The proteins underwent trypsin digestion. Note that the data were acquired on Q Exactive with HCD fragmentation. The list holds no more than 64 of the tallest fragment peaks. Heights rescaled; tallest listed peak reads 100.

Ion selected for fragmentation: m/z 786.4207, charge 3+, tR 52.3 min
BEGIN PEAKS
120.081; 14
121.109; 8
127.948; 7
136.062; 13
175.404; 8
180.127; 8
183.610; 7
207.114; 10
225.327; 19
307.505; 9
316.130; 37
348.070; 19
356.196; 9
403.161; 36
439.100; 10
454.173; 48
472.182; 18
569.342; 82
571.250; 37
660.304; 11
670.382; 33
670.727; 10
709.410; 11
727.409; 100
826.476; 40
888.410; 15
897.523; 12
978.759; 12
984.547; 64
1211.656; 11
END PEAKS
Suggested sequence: QGFSSVADILQNISAVGTPPISR
How sure: highly likely
Theoretical neutral mass: 2356.2387 Da
Intensity explained: 65%
Backbone bonds with an ion: 7 of 22
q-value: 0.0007
Order taken from the database: Q1-Q11, N12-I13, P19-R23
Identified fragments:
- 120.081: Imm-F
- 316.130: b3-NH3
- 403.161: b4-NH3
- 569.342: y5
- 660.304: b7-NH3
- 670.382: y6
- 709.410: y7-H2O
- 727.409: y7
- 826.476: y8
- 888.410: b9-NH3
- 897.523: y9
- 984.547: y10
- 1211.656: y12